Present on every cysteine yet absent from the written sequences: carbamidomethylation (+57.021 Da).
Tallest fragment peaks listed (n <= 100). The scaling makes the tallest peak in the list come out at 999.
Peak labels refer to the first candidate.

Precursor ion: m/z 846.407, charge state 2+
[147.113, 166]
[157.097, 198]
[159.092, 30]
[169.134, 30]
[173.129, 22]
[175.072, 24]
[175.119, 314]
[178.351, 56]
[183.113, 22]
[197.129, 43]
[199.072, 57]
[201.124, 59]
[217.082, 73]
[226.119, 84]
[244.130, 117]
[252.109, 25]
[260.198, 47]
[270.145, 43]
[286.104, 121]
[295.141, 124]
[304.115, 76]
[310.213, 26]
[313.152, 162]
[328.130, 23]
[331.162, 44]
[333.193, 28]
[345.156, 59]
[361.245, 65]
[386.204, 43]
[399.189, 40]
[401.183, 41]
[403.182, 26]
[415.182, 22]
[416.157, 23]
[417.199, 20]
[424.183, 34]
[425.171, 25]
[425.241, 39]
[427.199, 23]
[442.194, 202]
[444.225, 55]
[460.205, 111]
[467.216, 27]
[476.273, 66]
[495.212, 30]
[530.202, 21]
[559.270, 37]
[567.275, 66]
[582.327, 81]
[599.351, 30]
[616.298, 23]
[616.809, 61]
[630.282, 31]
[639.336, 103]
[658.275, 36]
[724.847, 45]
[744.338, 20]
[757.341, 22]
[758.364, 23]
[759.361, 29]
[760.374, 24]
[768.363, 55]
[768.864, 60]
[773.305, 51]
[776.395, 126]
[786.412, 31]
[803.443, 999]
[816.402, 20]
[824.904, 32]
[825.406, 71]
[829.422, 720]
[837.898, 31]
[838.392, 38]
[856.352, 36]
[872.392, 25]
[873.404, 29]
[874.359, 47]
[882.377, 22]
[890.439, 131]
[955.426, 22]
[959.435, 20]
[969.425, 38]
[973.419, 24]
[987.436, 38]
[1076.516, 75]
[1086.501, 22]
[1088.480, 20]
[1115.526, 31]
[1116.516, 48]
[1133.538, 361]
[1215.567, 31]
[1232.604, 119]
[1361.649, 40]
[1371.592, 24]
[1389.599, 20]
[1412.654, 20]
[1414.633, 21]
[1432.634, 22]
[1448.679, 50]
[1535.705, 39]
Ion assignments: y1+ 147.113; b1+ 157.097; immonium W 159.092; b2-H2O+ 226.119; b2+ 244.130; y2+ 260.198; int(SSE-H2O) 286.104; int(SSE) 304.115; b3-H2O+ 313.152; b3+ 331.162; y3+ 361.245; int(SSEV) 403.182; int(HYD) 416.157; b4-H2O+ 442.194; b4+ 460.205; y4+ 476.273; int(GWNH) 495.212; int(NHYD) 530.202; b5+ 559.270; y9++ 567.275; b6+ 616.298; y10++ 616.809; y5+ 639.336; y12++ 724.847; y6-NH3+ 759.361; y13++ 768.363; y13++ iso1 768.864; y6+ 776.395; precursor-NH3++ 837.898; precursor-NH3++ iso1 838.392; y7-NH3+ 873.404; y7+ 890.439; y8+ 1076.516; y9-H2O+ 1115.526; y9-NH3+ 1116.516; y9+ 1133.538; y10+ 1232.604; y11+ 1361.649; y12+ 1448.679; y13+ 1535.705
Proposed sequence: [Carbamyl]-LSSEVGWNHYDTIK
Confidence: 0.90
PTMs: carbamylation on the N-terminus
Elemental formula: C75H110N20O25
Calculated monoisotopic mass: 1690.7951 Da
Intensity explained: 44%
Backbone bonds with an ion: 13 of 13
Measured neutral mass: 1690.799 Da

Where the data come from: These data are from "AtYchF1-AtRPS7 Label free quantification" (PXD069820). Taxon: Arabidopsis thaliana. Conditions of this sample: material: whole seedlings; time: 11 days old. Digestion of the proteins employed trypsin. Acquisition details: instrument Orbitrap Fusion Lumos, fragmentation HCD.